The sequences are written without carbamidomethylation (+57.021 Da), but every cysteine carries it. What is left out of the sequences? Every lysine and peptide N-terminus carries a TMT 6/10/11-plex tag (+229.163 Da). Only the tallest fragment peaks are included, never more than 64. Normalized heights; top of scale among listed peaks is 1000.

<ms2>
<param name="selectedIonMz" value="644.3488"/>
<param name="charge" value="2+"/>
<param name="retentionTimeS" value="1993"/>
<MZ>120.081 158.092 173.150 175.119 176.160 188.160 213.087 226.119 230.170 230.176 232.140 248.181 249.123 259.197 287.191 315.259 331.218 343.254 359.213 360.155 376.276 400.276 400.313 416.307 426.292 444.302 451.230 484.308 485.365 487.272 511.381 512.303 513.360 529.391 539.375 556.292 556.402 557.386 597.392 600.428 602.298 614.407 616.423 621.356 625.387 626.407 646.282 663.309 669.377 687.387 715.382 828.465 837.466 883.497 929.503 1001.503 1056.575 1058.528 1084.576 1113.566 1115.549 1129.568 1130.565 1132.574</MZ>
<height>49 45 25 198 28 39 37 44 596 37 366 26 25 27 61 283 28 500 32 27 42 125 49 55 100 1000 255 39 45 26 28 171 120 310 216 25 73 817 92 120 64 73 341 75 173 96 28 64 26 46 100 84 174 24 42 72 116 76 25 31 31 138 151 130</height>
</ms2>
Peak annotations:
175.119 → y1
451.230 → y3
663.309 → y5
1001.503 → y8
287.191 → b1
512.303 → b3
625.387 → b4
837.466 → b6
158.092 → y1-NH3
646.282 → y5-NH3
259.197 → a1
484.308 → a3
597.392 → a4
120.081 → immonium F
230.170 → cleaved tag
Top hit: GPQLPDFER, 99%
Calculated mass: 1286.6822 Da; Explained intensity: 24%; Taxon: Rattus norvegicus; Precursor neutral mass: 1286.683 Da

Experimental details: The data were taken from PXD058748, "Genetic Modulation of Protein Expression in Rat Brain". The sample analysed here came from Rattus norvegicus. The sample: material: whole brain. The digesting enzyme was trypsin. The spectra come from Orbitrap Fusion, and fragmentation was by HCD.